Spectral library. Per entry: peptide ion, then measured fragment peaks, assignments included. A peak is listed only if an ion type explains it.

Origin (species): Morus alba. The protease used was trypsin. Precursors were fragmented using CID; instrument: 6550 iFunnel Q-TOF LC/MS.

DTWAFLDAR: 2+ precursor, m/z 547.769
BEGIN PEAKS
  86.095  100 "Imm-L/I"
  120.080  21 "Imm-F"
  159.092  67 "Imm-W"
  246.157  28 "y2"
  361.183  16 "y3"
  403.162  11 "b3"
  439.728  38 "y7++"
  474.193  13 "b4"
  474.268  43 "y4"
  538.754  22 "p-H2O++"
  539.264  11 "p-NH3++"
  621.331  61 "y5"
  692.373  45 "y6"
  734.337  11 "b6"
  878.449  23 "y7"
END PEAKS
Reliability: 0.99